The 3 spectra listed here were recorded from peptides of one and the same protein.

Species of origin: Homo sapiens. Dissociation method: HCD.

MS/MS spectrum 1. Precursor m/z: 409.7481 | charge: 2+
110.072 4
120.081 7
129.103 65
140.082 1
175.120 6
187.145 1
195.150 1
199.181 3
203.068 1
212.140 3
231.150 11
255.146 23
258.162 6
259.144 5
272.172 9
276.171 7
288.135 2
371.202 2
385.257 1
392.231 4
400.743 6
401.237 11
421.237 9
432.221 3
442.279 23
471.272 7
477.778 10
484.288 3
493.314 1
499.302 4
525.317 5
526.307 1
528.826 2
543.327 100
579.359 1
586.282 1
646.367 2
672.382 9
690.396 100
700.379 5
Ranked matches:
1) KFTGLPR [confident, 99%]
Assignments: 120.081 -> immonium F | 175.120 -> y1 | 255.146 -> y2-NH3 | 258.162 -> b2-H2O | 259.144 -> b2-NH3 | 272.172 -> y2 | 276.171 -> b2 | 385.257 -> y3 | 400.743 -> precursor-H2O^2 | 401.237 -> precursor-NH3^2 | 442.279 -> y4 | 525.317 -> y5-H2O | 543.327 -> y5 | 672.382 -> y6-H2O | 690.396 -> y6

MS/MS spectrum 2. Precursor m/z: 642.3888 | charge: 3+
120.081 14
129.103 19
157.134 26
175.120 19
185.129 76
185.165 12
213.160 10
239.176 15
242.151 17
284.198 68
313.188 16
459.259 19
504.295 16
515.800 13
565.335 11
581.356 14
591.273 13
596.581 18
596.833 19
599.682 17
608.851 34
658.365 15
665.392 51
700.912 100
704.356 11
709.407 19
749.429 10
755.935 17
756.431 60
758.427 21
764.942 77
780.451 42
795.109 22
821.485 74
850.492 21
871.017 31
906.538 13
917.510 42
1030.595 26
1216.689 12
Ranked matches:
1) LAVLQALSVLHAQGVIHR [confident, 99%]
Assignments: 157.134 -> a2 | 175.120 -> y1 | 185.129 -> b2 | 185.165 -> int VL-CO | 213.160 -> int VL | 242.151 -> int LQ | 284.198 -> b3 | 313.188 -> int LQA | 459.259 -> y8^2 | 515.800 -> y9^2 | 565.335 -> y10^2 | 581.356 -> y5 | 608.851 -> y11^2 | 665.392 -> y12^2 | 700.912 -> y13^2 | 709.407 -> y6 | 755.935 -> y14-H2O^2 | 756.431 -> y14-NH3^2 | 764.942 -> y14^2 | 780.451 -> y7 | 821.485 -> y15^2 | 871.017 -> y16^2 | 906.538 -> y17^2 | 917.510 -> y8 | 1030.595 -> y9 | 1216.689 -> y11

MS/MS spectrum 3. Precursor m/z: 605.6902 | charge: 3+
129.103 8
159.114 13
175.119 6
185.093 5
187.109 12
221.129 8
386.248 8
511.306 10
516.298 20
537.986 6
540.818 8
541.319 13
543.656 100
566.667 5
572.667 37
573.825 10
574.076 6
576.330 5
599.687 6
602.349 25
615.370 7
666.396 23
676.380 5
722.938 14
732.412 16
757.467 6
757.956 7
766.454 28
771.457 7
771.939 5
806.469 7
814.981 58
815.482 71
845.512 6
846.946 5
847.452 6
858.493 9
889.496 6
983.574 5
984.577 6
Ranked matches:
1) VSPSLKGFLDRLLVRD [confident, 99%]
Assignments: 159.114 -> a2 | 187.109 -> b2 | 386.248 -> y6^2 | 511.306 -> y13^3 | 543.656 -> y14^3 | 572.667 -> y15^3 | 599.687 -> precursor-H2O^3 | 602.349 -> y10^2 | 666.396 -> y11^2 | 722.938 -> y12^2 | 766.454 -> y13^2 | 806.469 -> y14-NH3^2 | 814.981 -> y14^2 | 815.482 -> y14^2+i | 858.493 -> y15^2

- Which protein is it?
  Serine/threonine-protein kinase PAK 4 (PAK4, O96013).

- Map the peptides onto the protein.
  KFTGLPR (31-37), LAVLQALSVLHAQGVIHR (422-439), VSPSLKGFLDRLLVRD (541-556).

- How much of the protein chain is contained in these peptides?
  Coverage = 41/591 residues = 7%.